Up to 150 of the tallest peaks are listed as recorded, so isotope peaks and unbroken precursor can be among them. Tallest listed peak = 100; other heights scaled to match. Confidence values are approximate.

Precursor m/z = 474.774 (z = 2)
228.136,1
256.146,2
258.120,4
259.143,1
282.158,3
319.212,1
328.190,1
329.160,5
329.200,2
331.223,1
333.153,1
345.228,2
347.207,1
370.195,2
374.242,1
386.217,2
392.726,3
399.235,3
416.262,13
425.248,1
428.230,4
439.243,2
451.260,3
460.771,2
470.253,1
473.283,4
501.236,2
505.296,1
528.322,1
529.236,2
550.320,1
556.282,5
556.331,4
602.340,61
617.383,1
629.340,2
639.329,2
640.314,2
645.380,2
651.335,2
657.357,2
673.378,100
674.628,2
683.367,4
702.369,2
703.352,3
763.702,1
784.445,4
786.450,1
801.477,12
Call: FKAWAVAR
How sure: 99%
Modifications: none
Monoisotopic mass: 947.5341 Da
Explained intensity: 76%
Peptide ends: one end was not made by the enzyme
Order not fixed by the main ion series: V6-R8
Peaks accounted for:
  259.143 b2-NH3
  319.212 a3
  329.160 internal AWA
  329.200 b3-H2O
  345.228 y3
  347.207 b3
  386.217 internal KAW
  392.726 y7-NH3++
  399.235 y4-NH3
  416.262 y4
  428.230 internal AWAV
  602.340 y5
  673.378 y6
  784.445 y7-NH3
  801.477 y7

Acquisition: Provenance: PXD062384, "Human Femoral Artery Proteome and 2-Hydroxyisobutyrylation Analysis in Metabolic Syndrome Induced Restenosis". Origin (species): Homo sapiens. The peptides result from digestion with trypsin. The experiment used timsTOF Pro as its mass spectrometer. The software merged each recognised isotope cluster into one peak at charge 1.